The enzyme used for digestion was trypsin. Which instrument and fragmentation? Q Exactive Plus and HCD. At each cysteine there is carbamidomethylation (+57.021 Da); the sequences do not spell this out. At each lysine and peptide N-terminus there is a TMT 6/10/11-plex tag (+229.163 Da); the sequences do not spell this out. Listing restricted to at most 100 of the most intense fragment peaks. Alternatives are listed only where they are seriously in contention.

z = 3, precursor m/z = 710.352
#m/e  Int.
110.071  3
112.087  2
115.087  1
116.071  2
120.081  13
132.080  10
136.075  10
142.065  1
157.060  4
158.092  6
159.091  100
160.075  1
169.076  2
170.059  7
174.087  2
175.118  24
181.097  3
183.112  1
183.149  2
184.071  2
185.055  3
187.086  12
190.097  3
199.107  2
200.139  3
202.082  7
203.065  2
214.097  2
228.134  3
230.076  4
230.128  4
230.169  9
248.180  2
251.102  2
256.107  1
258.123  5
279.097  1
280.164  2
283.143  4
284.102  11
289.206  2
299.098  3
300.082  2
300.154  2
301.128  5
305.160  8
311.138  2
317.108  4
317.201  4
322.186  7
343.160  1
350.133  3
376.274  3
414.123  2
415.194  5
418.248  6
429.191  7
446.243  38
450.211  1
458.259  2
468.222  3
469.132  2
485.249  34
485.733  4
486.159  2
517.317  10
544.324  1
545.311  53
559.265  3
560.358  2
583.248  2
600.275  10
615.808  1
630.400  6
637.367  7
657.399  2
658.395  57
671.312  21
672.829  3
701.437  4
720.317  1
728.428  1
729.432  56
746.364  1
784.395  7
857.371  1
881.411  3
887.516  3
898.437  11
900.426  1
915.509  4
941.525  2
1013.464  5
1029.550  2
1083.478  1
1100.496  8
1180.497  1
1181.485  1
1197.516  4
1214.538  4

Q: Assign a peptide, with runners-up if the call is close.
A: SEVLAWNSDNLADYFR (firm)

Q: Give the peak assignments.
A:
112.09  Imm-R-NH3
120.08  Imm-F
136.08  Imm-Y
158.09  y1-NH3
159.09  Imm-W
174.09  internal NS-CO
175.12  y1
184.07  internal NS-H2O
185.06  internal SD-H2O
200.14  internal NL-CO
202.08  internal NS
203.07  internal SD
228.13  internal NL
230.08  internal DN
230.13  internal AW-CO
230.17  whole tag
251.10  internal DY-CO
258.12  internal AW
279.10  internal DY
283.14  internal YF-CO
289.21  a1
299.10  internal NSD-H2O
300.15  internal LAD
301.13  internal WN
305.16  y2-NH3
311.14  internal YF
317.11  internal NSD
317.20  b1
322.19  y2
343.16  internal DNL
350.13  internal ADY
418.25  a2
446.24  b2
468.22  y3-NH3
485.25  y3
517.32  a3
545.31  b3
583.25  y4-NH3
600.28  y4
630.40  a4
658.40  b4
671.31  y5
701.44  a5
729.43  b5
784.40  y6
881.41  y7-NH3
887.52  a6
898.44  y7
915.51  b6
1013.46  y8
1029.55  b7
1083.48  y9-NH3
1100.50  y9
1197.52  y10-NH3
1214.54  y10

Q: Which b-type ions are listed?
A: b1, b2, b3, b4, b5, b6 and b7.

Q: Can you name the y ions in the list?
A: y1, y2, y3, y4, y5, y6, y7, y8, y9 and y10.